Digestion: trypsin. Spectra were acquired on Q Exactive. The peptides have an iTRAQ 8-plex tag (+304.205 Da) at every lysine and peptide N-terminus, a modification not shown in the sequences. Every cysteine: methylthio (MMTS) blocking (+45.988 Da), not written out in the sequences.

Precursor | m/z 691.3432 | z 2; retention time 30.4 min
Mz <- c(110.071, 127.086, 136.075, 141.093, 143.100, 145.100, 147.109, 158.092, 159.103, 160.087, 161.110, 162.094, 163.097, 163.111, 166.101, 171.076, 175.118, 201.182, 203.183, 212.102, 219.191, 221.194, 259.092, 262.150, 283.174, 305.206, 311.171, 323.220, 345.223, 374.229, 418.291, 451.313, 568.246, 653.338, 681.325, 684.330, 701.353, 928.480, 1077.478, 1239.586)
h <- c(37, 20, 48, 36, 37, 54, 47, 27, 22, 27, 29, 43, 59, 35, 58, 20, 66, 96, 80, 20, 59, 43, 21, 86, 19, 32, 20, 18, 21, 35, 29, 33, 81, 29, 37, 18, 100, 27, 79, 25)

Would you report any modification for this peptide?
No modifications to list.

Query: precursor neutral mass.
Neutral mass = 2 × (m/z − 1.00728) = 1380.672 Da.

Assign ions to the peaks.
175.118 is y(1) +R | 262.150 is y(2) +S | 701.353 is y(7) | 928.480 is y(9) +NL | 568.246 is b(2) +CN | 681.325 is b(3) +L | 158.092 is y(1)-NH3 | 684.330 is y(7)-NH3 | 653.338 is a(3) | 212.102 is internal PGG | 311.171 is internal PGGV

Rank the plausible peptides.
{"CNLPGGVESR": 0.99}

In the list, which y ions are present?
y1, y2, y7 and y9.

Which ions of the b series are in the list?
b2 and b3.